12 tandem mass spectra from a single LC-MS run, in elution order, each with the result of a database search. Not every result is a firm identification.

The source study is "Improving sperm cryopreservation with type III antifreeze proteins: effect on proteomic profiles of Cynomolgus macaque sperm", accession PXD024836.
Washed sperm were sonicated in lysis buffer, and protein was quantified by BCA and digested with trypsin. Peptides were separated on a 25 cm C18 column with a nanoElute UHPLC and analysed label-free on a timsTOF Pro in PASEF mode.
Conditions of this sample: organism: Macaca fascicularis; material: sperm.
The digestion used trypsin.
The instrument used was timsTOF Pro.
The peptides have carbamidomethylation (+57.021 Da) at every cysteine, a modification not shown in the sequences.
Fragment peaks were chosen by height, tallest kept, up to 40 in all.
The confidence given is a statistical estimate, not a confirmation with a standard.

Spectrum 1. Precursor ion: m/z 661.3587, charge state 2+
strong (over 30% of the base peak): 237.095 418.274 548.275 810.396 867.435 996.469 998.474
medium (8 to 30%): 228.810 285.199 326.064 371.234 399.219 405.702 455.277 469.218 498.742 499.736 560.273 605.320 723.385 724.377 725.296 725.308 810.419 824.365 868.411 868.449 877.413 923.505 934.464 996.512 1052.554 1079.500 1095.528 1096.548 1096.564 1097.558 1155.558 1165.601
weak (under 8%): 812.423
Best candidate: LLVEGSSQHVPR
Confidence: 0.99
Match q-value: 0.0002
Fragment matches: {"y10²⁺": 548.275, "y8": 867.435, "y9": 996.469, "y7": 810.419, "y3": 371.234, "y10": 1095.528, "y9²⁺": 498.742, "int(LVEG)": 399.219, "b4": 455.277, "y6": 723.385, "b9-NH3": 934.464}

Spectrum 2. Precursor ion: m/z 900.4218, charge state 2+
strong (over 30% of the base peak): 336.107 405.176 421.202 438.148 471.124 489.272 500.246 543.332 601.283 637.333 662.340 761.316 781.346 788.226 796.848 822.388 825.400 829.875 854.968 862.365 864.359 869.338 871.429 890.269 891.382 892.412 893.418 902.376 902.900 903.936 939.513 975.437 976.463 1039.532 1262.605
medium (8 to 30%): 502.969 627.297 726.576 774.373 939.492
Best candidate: KYEIQYLTCPNDQK
Confidence: 0.90
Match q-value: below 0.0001
Fragment matches: {"y6": 761.316, "b3": 421.202, "y5": 601.283, "y7": 862.365, "y8": 975.437, "b6": 825.400, "b8": 1039.532, "b5": 662.340}

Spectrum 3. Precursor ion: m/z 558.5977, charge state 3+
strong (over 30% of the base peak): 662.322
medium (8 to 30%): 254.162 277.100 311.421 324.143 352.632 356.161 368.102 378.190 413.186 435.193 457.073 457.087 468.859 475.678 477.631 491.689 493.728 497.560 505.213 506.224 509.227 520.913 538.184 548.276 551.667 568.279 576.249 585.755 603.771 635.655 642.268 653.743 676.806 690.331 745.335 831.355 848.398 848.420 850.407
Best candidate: IAHFGYHWNLMER
Confidence: 0.90
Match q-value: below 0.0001
Fragment matches: {"y5": 662.322, "int(HFGY)": 505.213, "y10²⁺": 676.806, "y4": 548.276, "y6": 848.398, "y3": 435.193, "int(AHFG)": 413.186, "y11²⁺": 745.335}

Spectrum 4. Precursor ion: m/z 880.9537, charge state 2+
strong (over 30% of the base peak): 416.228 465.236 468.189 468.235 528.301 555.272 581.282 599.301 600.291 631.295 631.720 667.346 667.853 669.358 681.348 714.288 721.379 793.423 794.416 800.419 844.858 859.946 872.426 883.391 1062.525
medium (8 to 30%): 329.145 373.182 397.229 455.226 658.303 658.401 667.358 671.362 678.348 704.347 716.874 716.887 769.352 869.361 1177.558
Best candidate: DNVVHLNSLITSGYTK
Confidence: 0.90
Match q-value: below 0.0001
Fragment matches: {"y5": 555.272, "b13-NH3²⁺": 667.346, "y4": 468.235, "precursor-NH3²⁺": 872.426, "y12²⁺": 667.358, "b6": 678.348, "b3": 329.145, "y13²⁺": 716.887}

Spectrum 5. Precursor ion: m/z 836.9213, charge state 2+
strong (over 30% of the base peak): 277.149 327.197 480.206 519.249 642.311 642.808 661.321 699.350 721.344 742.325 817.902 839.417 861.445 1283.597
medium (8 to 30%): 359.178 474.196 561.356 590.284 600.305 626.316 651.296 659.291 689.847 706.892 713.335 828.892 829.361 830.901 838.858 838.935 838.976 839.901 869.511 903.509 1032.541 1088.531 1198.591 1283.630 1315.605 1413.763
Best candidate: YILPTETIYVGEM[Oxidation]K
Confidence: 0.60
Fragment matches: {"y4": 480.206, "y11²⁺": 642.311, "b2": 277.149, "y12-H2O²⁺": 689.847, "y11": 1283.630}

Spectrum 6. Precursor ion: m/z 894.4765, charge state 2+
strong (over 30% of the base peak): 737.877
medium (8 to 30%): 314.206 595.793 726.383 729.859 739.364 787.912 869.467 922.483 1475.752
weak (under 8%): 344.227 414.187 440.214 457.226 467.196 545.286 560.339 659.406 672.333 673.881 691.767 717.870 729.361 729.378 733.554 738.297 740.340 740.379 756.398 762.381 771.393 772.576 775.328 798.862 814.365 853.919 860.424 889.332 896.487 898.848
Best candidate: TIVPQTDLNM[Oxidation]VTQLAK
Confidence: 0.60
Fragment matches: {"y13²⁺": 737.877, "b3": 314.206, "y5": 560.339, "y13-NH3²⁺": 729.361, "y6": 659.406}

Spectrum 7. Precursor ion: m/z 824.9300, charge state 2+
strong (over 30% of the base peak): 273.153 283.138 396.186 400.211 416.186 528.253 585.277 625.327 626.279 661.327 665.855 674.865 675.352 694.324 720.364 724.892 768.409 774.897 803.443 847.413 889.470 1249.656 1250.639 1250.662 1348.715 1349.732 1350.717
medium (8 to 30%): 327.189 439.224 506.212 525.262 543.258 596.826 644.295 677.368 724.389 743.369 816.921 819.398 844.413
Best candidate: NSVVGGFVSHYLLEK
Confidence: 0.90
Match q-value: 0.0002
Fragment matches: {"y7": 889.470, "b4": 400.211, "y12": 1348.715, "y12²⁺": 674.865, "b3-H2O": 283.138, "y11 iso1": 1250.662, "b7": 661.327, "y11": 1249.656, "y12-H2O²⁺": 665.855, "y13²⁺ iso1": 724.892, "y11²⁺": 625.327, "b9": 847.413, "a3": 273.153, "b5-H2O": 439.224, "y13²⁺": 724.389, "y10²⁺": 596.826, "b8-NH3": 743.369, "b7-NH3": 644.295}

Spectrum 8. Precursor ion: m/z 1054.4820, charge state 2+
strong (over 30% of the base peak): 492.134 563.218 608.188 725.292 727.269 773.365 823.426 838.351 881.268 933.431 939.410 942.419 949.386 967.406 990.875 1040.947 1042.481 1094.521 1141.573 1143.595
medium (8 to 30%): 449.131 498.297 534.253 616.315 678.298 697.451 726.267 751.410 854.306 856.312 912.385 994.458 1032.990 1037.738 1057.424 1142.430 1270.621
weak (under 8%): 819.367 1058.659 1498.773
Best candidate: YIDSMDLEPITSQEDPVR
Confidence: 0.60
Fragment matches: {"b8": 967.406, "y10": 1141.573, "b6": 725.292, "b8-H2O": 949.386, "b7": 838.351, "a8": 939.410, "int(DSMD)": 449.131, "y11": 1270.621}

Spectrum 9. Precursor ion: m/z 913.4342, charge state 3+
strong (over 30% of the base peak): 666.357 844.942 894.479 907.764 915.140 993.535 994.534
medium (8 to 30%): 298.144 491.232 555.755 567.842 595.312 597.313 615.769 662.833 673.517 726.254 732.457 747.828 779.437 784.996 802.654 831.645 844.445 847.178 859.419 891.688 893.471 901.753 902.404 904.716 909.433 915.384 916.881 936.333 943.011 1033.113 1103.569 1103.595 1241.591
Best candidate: QEDCGYTVVNSHQSQLLIAGYLSR
Confidence: 0.90
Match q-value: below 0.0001
Fragment matches: {"precursor-NH3³⁺": 907.764, "y6": 666.357, "y18²⁺": 993.535, "y5": 595.312, "y7": 779.437, "y17²⁺": 943.011, "b16-NH3²⁺": 915.384, "y20²⁺": 1103.595, "y16²⁺": 893.471, "b8-NH3": 936.333}

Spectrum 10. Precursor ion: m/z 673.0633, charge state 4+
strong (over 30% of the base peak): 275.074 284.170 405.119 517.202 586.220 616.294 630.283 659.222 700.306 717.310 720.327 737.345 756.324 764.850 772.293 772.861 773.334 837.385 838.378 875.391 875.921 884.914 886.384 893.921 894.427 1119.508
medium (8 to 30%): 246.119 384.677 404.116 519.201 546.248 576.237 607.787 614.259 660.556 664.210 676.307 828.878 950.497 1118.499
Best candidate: CNELLSWLEANQLAEKDEFDHK
Confidence: 0.99
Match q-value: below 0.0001
Fragment matches: {"y14²⁺": 837.385, "b4": 517.202, "y15²⁺ iso1": 894.427, "y12²⁺": 737.345, "b6": 717.310, "y15²⁺": 893.921, "b5": 630.283, "y13²⁺": 772.861, "y10²⁺": 616.294, "y15-H2O²⁺": 884.914, "b2": 275.074, "y2": 284.170, "y14-NH3²⁺": 828.878, "b3": 404.116, "y9": 1118.499, "y10-NH3²⁺": 607.787}

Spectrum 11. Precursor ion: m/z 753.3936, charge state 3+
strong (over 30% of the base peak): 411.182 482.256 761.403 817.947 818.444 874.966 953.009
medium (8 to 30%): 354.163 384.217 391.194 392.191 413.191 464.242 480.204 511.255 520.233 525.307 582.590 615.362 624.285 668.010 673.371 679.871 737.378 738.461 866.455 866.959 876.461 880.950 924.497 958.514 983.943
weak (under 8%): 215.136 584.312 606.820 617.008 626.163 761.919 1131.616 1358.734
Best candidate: [Gln->pyro-Glu]-QELGVNLYEVQQHLVHLQK
Confidence: 0.90
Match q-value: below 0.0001
Fragment matches: {"y14²⁺": 874.966, "y12²⁺": 761.403, "b4": 411.182, "y16²⁺": 953.009, "y13²⁺ iso1": 818.444, "y13²⁺": 817.947, "b7": 737.378, "b3": 354.163, "y15²⁺": 924.497, "int(NLYE)": 520.233, "y4": 525.307, "y17³⁺": 673.371, "y11²⁺": 679.871, "int(NLY)": 391.194, "int(LGVN)": 384.217, "y14-NH3²⁺ iso1": 866.959, "b6": 624.285, "y14-NH3²⁺": 866.455, "y11": 1358.734}

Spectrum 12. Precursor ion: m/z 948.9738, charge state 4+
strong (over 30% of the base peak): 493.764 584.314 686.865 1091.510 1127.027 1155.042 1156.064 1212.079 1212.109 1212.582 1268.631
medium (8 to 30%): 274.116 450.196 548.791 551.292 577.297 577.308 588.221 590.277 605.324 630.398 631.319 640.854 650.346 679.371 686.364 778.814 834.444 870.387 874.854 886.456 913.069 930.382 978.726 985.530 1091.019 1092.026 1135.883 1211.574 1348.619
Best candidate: FLKPPSSEVLCILGAGVQAYSHYEIFTEQFSFK
Confidence: 0.60
Fragment matches: {"y20²⁺": 1155.042, "y21²⁺ iso2": 1212.582, "y21²⁺ iso1": 1212.079, "b12²⁺ iso1": 686.865, "b9": 985.530, "b12²⁺": 686.364, "y21²⁺": 1211.574, "y18²⁺": 1091.019, "b8": 886.456}